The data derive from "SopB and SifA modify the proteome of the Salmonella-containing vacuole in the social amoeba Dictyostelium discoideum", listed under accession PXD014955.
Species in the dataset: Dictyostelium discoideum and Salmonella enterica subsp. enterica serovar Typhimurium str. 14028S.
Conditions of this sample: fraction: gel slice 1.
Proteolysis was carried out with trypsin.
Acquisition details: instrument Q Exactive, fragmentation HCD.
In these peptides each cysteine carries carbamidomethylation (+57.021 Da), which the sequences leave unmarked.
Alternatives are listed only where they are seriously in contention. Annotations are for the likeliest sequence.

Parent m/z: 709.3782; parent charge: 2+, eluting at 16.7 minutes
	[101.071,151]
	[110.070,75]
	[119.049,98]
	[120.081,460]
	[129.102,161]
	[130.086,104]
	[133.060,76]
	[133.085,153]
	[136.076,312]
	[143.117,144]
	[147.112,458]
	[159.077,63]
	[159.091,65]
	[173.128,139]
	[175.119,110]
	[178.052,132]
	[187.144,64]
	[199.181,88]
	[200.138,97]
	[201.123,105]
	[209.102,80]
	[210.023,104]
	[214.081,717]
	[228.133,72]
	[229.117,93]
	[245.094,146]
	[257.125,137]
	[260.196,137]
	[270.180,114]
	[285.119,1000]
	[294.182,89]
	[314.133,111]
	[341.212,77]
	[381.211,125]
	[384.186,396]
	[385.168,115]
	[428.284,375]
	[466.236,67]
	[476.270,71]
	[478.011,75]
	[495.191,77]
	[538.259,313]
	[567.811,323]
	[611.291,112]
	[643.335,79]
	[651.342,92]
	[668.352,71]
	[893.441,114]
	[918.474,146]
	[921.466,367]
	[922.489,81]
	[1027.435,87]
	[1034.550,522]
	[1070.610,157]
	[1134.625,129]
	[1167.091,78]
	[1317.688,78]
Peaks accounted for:
285.119: b3
214.081: b2
1034.550: y10
120.081: imm F
147.112: y1
384.186: b4
921.466: y9
129.102: y1-H2O
257.125: a3
381.211: y3
130.086: y1-NH3
200.138: internal IN-CO
294.182: y2
228.133: internal IN
Assignment: (fo)-NAAVINANAAVSFK
How sure: 0.85
Monoisotopic mass: 1416.7361 Da | Intensity explained: 47% | Cleavages seen: 7 of 13 | Source protein: EGF-like domain-containing protein (DDB_G0270488, Q55E77) | Location: 1557-1570 | Observed mass: 1416.742 Da | Order not fixed by the main ion series: N1-A2, N6-V11